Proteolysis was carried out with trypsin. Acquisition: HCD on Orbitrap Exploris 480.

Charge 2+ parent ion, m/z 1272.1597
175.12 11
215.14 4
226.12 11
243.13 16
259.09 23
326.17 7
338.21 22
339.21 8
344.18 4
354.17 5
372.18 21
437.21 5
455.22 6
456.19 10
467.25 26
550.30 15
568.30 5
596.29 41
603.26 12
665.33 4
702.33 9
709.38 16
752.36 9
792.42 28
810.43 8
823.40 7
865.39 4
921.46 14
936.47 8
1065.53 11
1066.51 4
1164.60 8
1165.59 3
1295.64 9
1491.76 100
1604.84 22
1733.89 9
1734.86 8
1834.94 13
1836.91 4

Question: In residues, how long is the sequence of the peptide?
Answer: A total of 22 residues.

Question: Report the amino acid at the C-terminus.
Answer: R, arginine.

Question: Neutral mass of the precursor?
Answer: The expression (m/z − 1.00728) × 2 evaluates to 2542.305 Da.

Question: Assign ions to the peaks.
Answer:
- 175.12: y1
- 550.30: y4
- 665.33: y5
- 752.36: y6
- 823.40: y7
- 1065.53: y9
- 1164.60: y10
- 1295.64: y11
- 1491.76: y13
- 1604.84: y14
- 1733.89: y15
- 1834.94: y16
- 338.21: b3
- 467.25: b4
- 596.29: b5
- 709.38: b6
- 810.43: b7
- 792.42: b7-H2O
- 921.46: b8-H2O
- 568.30: a5
- 215.14: LT internal
- 243.13: LE internal
- 259.09: EE internal
- 326.17: ELT-H2O internal
- 344.18: ELT internal
- 354.17: LEE-H2O internal
- 372.18: LEE internal

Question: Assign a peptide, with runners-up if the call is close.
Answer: [Gln->pyro-Glu]-QLLEELTELPVMVELASDFLDR (prob. 0.90)

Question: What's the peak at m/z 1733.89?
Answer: m/z 1733.89 is labelled y15, which refers to the last 15 residues (ELPVMVELASDFLDR), charge 1+.